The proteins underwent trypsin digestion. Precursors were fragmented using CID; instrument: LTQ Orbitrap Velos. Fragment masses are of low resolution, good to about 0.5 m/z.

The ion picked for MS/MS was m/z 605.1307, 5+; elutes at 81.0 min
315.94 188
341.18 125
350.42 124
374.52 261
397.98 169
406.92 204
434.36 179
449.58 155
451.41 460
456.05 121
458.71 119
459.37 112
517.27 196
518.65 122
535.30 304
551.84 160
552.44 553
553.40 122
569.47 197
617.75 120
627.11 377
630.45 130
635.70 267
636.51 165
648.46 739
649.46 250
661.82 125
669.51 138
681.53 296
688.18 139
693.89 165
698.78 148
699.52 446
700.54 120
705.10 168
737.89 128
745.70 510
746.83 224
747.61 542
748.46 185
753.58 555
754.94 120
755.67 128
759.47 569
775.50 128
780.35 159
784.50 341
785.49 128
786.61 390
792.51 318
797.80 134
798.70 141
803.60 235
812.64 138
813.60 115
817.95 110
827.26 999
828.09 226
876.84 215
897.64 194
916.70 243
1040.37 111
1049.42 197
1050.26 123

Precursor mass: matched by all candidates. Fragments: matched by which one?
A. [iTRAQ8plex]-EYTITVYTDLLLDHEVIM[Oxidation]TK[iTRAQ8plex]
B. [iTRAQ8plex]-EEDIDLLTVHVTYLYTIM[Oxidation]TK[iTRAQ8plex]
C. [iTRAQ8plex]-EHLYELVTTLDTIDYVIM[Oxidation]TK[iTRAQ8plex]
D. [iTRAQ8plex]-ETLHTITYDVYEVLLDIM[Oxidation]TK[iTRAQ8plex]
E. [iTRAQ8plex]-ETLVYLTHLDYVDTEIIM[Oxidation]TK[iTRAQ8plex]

Option E.

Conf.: 99%
Peak identities:
827.26  b11^2
648.46  b3
759.47  y16^3
552.44  y2
747.61  b4
745.70  b10^2
451.41  y1
699.52  y3
792.51  y17^3
535.30  b2
649.46  b3 M+1
876.84  b12^2
406.92  y4^2
748.46  b4 M+1
434.36  b1
688.18  b9^2
812.64  y4
630.45  b3-H2O
350.42  y3^2
553.40  y2 M+1
700.54  y3 M+1